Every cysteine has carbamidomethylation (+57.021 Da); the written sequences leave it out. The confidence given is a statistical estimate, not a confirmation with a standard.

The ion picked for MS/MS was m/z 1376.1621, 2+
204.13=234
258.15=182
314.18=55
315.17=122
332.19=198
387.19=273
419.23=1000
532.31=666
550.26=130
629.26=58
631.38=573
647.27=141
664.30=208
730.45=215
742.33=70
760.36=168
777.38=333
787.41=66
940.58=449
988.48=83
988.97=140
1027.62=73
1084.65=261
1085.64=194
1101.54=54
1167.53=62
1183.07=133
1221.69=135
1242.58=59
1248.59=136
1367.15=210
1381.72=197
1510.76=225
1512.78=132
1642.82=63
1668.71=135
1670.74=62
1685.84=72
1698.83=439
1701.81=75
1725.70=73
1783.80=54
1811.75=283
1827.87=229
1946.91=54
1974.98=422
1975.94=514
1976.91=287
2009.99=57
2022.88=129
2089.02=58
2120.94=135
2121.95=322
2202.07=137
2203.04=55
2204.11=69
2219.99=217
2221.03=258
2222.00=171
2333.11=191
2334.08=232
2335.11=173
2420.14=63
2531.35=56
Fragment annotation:
m/z 204.13: y2
m/z 332.19: y3
m/z 419.23: y4
m/z 532.31: y5
m/z 631.38: y6
m/z 730.45: y7
m/z 940.58: y9
m/z 1027.62: y10
m/z 1084.65: y11
m/z 1221.69: y12
m/z 1381.72: y13
m/z 1510.76: y14
m/z 1698.83: y16
m/z 1827.87: y17
m/z 2202.07: y20
m/z 1101.54: y20++
m/z 1183.07: y21++
m/z 258.15: b3
m/z 387.19: b4
m/z 550.26: b5
m/z 664.30: b6
m/z 777.38: b7
m/z 1811.75: b16
m/z 2120.94: b19
m/z 2219.99: b20
m/z 2333.11: b21
m/z 2420.14: b22
m/z 314.18: y3-H2O
m/z 315.17: y3-NH3
m/z 647.27: b6-NH3
m/z 760.36: b7-NH3
m/z 1367.15: prec-H2O++
m/z 2121.95: b19 M+1
Best candidate: SAVEYNIFEGMECHGSPLVVISQGK
Confidence: 99%
Error: +1.9 ppm | Explained intensity: 67% | Bond coverage: 19 of 24 | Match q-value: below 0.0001 | Taxon: Homo sapiens | Order not fixed by the main ion series: S1-V3, G10-M11, P17-L18, G24-K25

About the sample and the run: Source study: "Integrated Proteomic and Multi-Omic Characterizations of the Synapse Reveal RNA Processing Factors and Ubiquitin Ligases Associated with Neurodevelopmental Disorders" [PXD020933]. The study covers Homo sapiens and Mus musculus. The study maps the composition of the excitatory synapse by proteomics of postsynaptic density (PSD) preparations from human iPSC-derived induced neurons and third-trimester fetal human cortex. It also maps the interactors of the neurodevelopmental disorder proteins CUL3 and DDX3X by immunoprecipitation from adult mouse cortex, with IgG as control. Sample details: strain: hiPSC-derived induced neurons; material: induced neurons; time: 3 weeks; extract: postsynaptic density fraction. The peptides result from digestion with trypsin. MS/MS on Q Exactive, fragmentation by HCD.